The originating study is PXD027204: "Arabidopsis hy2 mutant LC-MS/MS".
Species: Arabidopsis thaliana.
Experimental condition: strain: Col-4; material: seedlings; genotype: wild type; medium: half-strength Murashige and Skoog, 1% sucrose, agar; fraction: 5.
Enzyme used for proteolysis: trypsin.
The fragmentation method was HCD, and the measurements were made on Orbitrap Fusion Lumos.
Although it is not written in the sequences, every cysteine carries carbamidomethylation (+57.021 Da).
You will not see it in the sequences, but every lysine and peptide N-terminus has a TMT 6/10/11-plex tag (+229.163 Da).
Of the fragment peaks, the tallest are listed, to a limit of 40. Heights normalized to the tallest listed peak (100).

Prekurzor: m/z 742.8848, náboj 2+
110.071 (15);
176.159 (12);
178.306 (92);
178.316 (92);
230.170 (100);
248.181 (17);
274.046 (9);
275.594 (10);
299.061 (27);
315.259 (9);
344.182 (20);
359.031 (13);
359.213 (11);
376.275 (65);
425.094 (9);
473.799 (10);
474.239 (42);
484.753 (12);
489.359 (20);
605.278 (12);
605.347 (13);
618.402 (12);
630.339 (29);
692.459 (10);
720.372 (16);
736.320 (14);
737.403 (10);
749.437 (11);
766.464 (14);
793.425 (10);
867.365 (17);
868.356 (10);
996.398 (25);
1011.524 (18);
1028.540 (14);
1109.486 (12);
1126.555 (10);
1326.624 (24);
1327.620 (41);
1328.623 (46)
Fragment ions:
m/z 230.170: whole tag
m/z 359.213: b1
m/z 376.275: y1
m/z 474.239: b2
m/z 489.359: y2
m/z 605.278: b3
m/z 618.402: y3
m/z 736.320: b4
m/z 749.437: y4
m/z 867.365: b5
m/z 996.398: b6
m/z 1011.524: y6
m/z 1109.486: b7
m/z 1126.555: y7
ID: EDMMMEIK (confidence 99%)
Chemical formula: C57[13C]8H111N11[15N]2O19S3; Calculated mass: 1483.7490 Da; Mass error: +4.0 ppm; Cleavages seen: 7 of 7; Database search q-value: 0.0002; Stretches of unproven order: none